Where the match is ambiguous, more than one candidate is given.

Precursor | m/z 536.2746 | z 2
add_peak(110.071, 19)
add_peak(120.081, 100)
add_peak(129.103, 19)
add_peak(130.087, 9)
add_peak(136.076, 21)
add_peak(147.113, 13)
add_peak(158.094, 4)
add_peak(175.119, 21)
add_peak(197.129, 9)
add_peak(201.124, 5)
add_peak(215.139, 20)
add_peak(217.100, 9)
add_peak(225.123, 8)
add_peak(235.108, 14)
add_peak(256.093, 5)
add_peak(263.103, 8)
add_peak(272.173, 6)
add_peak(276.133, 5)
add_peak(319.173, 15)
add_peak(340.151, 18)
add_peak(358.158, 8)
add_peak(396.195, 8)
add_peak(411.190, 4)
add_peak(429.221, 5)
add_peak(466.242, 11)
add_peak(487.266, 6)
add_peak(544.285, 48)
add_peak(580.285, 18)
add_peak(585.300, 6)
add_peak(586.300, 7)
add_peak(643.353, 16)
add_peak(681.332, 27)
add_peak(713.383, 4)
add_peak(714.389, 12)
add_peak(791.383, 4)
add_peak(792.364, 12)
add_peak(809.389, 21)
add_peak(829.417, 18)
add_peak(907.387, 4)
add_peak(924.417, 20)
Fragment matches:
215.139	a_2
225.123	b_2-H2O
272.173	y_2
340.151	b_3-H2O
358.158	b_3
411.190	b_4-H2O
487.266	y_5
544.285	y_6
643.353	y_7
714.389	y_8
829.417	y_9
Interpretation: ELDAVGGASRP (99%)
Mods: none
Calculated mass: 1070.5356 Da
Precursor mass error: -0.9 ppm
Matched intensity: 28%
Bonds covered: 6 of 10
Observed mass: 1070.535 Da

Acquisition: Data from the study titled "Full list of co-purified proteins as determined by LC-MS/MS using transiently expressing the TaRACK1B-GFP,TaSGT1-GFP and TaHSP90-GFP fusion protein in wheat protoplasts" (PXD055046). The sample under study is from Triticum aestivum. The enzyme used for digestion was trypsin. Fragmented by HCD.